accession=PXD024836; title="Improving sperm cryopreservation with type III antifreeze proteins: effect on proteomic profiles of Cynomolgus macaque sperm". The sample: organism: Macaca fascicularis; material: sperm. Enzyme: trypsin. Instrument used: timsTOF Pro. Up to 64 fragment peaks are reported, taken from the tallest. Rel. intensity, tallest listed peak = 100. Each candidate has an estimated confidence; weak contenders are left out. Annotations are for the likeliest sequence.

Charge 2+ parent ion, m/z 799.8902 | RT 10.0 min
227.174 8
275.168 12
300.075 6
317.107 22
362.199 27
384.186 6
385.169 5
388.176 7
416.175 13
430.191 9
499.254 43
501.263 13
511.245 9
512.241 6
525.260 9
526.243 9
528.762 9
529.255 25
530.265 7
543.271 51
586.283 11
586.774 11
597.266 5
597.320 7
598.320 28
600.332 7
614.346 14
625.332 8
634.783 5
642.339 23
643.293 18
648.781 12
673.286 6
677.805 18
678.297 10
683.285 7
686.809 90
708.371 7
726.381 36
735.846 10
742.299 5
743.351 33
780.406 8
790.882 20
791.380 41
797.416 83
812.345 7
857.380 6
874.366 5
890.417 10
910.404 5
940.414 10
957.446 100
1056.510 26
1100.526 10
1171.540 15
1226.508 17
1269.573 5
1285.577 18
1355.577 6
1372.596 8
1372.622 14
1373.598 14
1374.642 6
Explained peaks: {"275.168": "y2 +QK", "362.199": "y3 +S", "499.254": "y4 +H", "598.320": "y5 +V", "726.381": "y6 +Q", "797.416": "y7 +A", "957.446": "y8 +C[Carbamidomethyl]", "1056.510": "y9 +V", "528.762": "y9^2+", "1171.540": "y10 +D", "1285.577": "y11 +N", "643.293": "y11^2+", "1372.622": "y12 +S", "686.809": "y12^2+", "743.351": "y13^2+ +I", "227.174": "b2 +II", "543.271": "b5 +SND", "642.339": "b6 +V", "1100.526": "b10", "708.371": "y6-H2O", "940.414": "y8-NH3", "634.783": "y11-NH3^2+", "1355.577": "y12-NH3", "677.805": "y12-H2O^2+", "678.297": "y12-NH3^2+", "525.260": "b5-H2O", "526.243": "b5-NH3", "614.346": "a6", "790.882": "prec-H2O^2+", "791.380": "prec-NH3^2+", "317.107": "int SND", "416.175": "int SNDV", "430.191": "int ISND"}
Assignment: IISNDVC[Carbamidomethyl]AQVHSQK
Match confidence: very high, 99%
Monoisotopic mass: 1597.7882 Da | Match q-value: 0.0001 | Precursor neutral mass: 1597.766 Da | Cleavage: one end was not made by the enzyme